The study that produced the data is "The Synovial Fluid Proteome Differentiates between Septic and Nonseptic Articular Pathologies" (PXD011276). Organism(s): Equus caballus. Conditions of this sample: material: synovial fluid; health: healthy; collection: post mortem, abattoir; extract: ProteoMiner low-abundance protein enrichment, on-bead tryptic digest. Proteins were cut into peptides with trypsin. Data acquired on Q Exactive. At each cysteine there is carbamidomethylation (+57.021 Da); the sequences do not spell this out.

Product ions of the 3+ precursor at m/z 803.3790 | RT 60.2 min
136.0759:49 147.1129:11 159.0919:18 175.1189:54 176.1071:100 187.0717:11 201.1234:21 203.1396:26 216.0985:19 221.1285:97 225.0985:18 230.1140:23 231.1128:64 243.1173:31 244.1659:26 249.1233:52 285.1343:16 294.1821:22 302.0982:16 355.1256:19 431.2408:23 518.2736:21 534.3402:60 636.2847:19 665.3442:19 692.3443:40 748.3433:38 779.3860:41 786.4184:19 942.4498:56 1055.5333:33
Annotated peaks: imm(Y) = 136.0759, y(1) = 147.1129, int. AD = 187.0717, a(2) = 221.1285, int. SH = 225.0985, int. TQ = 230.1140, b(2)-H2O = 231.1128, b(2) = 249.1233, int. HF = 285.1343, y(2) = 294.1821, int. DAD = 302.0982, y(3) = 431.2408, y(4) = 518.2736, y(5) = 665.3442, y(6) = 779.3860, y(7) = 942.4498, y(8) = 1055.5333
ID: FTFTQNEADADILYNFSHFK (confidence 90%)
Chemical formula: C112H154N26O34 | Source protein: Tubulin tyrosine ligase like 12 (TTLL12, F6WRP1) | Neutral mass: 2407.115 Da | Order taken from the database: F1-T2, F3-I12